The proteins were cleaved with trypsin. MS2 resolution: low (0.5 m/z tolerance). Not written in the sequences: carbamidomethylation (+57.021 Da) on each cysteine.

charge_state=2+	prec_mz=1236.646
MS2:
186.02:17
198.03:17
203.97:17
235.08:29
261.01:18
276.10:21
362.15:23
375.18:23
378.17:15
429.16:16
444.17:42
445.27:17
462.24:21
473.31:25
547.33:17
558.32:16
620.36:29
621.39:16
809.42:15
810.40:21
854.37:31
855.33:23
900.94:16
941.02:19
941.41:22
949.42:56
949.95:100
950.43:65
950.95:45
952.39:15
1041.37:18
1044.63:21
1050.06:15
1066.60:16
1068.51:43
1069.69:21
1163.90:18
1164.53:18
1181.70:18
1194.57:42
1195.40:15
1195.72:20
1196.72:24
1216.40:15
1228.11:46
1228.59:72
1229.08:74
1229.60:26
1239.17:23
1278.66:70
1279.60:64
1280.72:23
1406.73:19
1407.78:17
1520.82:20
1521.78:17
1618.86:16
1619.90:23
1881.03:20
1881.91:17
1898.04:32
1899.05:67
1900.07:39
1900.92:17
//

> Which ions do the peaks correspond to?
  949.95 y16^2
  1228.59 p-17^2
  1278.66 y11
  950.43 y8-17
  1279.60 y11 isotope
  1228.11 p-18^2
  1068.51 y9
  444.17 b4-18
  1194.57 b10
  1898.04 y16
  854.37 y7
  473.31 y4-17
  362.15 y3
  375.18 b3
  462.24 b4
  1069.69 y9 isotope
  1520.82 y13
  1406.73 y12
  1181.70 y10
  1164.53 y10-17
  261.01 y2
  1521.78 y13 isotope
  547.33 a5
  1407.78 y12 isotope
  1618.86 b14
  1066.60 b9
  900.94 y15^2
  558.32 b5-17
  809.42 b7
  952.39 b8
  1195.40 b10 isotope

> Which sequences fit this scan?
VFQSLPHE[Methyl]NKPLTLSNYQTNK
Est. probability: 0.90